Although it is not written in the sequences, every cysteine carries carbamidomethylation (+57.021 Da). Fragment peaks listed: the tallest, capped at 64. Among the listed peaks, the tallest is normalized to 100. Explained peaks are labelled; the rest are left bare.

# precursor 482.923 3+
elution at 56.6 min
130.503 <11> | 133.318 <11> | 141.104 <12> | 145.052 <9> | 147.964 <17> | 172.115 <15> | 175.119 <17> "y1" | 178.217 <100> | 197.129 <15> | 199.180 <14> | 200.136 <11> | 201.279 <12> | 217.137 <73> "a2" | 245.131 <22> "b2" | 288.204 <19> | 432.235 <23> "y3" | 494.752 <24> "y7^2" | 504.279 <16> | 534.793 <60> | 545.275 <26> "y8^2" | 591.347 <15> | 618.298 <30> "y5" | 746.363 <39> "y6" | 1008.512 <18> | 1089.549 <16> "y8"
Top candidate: MLITK[+114.0429]QADWAR
Est. probability: 99%
Modifications: a diglycine remnant of ubiquitin on K5 | Chemical formula: C63H103N19O18S | Theoretical neutral mass: 1445.7449 Da | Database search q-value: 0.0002 | From protein: Intraflagellar transport protein 122 homolog (IFT122, Q9HBG6) | Neutral mass: 1445.747 Da | Stretches of unproven order: M1-L2, A7-D8, W9-A10

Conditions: The sample originates from Homo sapiens. Recorded for this sample: strain: HEK293T; material: cells; extract: K-ε-GG ubiquitin remnant peptide enrichment. The protease used was trypsin. MS2 spectra: HCD, acquired on Orbitrap Fusion Lumos.